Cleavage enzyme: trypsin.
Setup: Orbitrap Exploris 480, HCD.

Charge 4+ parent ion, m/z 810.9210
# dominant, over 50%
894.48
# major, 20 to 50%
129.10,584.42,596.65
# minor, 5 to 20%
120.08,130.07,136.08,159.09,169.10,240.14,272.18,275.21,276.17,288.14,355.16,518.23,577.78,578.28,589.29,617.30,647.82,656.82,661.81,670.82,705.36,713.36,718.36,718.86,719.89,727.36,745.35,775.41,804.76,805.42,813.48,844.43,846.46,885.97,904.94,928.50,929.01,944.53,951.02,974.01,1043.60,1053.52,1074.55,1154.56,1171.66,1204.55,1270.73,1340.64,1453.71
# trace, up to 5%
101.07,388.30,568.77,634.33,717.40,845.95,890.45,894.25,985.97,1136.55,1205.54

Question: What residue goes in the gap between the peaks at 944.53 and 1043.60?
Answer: The gap amounts to 99.07; the matching residue is valine (V) at residue mass 99.07.

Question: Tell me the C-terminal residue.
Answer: The residue is lysine (K).

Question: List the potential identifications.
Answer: FKNKEQDYTWIPAADYVQVMNDPVLKK [99%]

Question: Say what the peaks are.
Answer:
275.21  y2
388.30  y3
584.42  y5
813.48  y7
944.53  y8
1043.60  y9
1171.66  y10
1270.73  y11
717.40  y12 2+
845.95  y15 2+
894.48  y16 2+
596.65  y16 3+
951.02  y17 2+
276.17  b2
775.41  b6
890.45  b7
1053.52  b8
1154.56  b9
577.78  b9 2+
1340.64  b10
670.82  b10 2+
1453.71  b11
727.36  b11 2+
985.97  b16 2+
129.10  y1-H2O
885.97  y16-NH3 2+
1136.55  b9-H2O
568.77  b9-H2O 2+
661.81  b10-H2O 2+
718.36  b11-H2O 2+
718.86  b11-NH3 2+
169.10  internal PA
240.14  internal PAA
288.14  internal TW
355.16  internal PAAD
518.23  internal PAADY
617.30  internal PAADYV
101.07  Q immonium
120.08  F immonium
136.08  Y immonium
159.09  W immonium
578.28  b9 2+ isotope
846.46  y15 2+ isotope

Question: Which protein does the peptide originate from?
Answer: Heme-binding protein A (DEACI_0294, A0A8S0W1P5), residues 290 to 316.

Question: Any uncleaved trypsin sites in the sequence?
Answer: Number missed: 3, directly after K2, K4 and K26.

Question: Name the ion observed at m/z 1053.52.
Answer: The annotation at m/z 1053.52 is b8, which stands for the first 8 residues (FKNKEQDY), charge 1+.

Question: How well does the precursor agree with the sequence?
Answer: The calculated value is m/z 810.9154, and the resulting error is +6.9 ppm.